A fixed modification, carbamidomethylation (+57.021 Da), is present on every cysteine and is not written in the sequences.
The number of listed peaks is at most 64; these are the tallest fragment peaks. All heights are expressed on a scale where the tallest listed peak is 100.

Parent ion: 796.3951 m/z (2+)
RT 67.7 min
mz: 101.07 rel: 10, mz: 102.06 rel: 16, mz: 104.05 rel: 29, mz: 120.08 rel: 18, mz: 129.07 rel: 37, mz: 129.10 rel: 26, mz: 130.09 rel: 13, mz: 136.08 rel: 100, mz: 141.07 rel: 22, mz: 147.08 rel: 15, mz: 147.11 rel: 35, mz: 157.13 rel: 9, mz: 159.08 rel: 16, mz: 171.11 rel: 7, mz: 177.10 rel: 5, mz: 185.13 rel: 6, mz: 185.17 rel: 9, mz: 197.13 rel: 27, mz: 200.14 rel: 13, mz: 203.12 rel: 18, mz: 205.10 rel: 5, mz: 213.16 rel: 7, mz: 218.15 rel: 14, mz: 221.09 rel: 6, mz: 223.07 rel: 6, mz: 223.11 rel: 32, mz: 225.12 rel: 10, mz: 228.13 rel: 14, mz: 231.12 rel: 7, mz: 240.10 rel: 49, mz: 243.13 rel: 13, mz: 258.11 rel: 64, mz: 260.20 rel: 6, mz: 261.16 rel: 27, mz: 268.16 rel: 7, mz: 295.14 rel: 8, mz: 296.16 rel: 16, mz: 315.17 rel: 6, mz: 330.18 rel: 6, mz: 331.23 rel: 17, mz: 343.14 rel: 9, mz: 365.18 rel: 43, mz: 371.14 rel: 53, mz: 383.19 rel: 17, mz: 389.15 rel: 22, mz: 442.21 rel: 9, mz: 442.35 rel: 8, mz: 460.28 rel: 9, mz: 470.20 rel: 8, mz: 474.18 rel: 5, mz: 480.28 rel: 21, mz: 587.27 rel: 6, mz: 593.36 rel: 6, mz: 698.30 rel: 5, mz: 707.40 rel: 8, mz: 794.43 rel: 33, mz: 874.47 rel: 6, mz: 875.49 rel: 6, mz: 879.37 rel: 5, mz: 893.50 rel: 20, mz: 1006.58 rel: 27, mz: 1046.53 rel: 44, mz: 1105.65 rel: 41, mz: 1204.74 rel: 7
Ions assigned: 147.11 -> y1, 218.15 -> y2, 331.23 -> y3, 460.28 -> y4, 1046.53 -> y10, 225.12 -> b2, 296.16 -> b3, 383.19 -> b4, 129.10 -> y1-H2O, 130.09 -> y1-NH3, 200.14 -> y2-H2O, 365.18 -> b4-H2O, 197.13 -> a2, 268.16 -> a3, 101.07 -> imm(Q), 102.06 -> imm(E), 136.08 -> imm(Y)
What it could be: {"(pyro)-QIASYGDETALELAK": "very high"}
PTMs: cyclisation to pyroglutamate on the N-terminus
Chemical formula: C70H110N16O26
Error: -1.3 ppm
Matched intensity: 36%
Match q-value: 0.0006
Probably mixed in: EQMVVLVSNLGYIK/2 at m/z 796.94, with 258.11 -> b2, 260.20 -> y2, 389.15 -> b3, 480.28 -> y4, 593.36 -> y5, 794.43 -> y7, 893.50 -> y8, 1105.65 -> y10

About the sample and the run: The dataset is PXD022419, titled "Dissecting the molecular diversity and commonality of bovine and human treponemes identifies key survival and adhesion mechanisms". The sample: material: cell pellet. The enzyme used for digestion was trypsin. These spectra were measured on Q Exactive.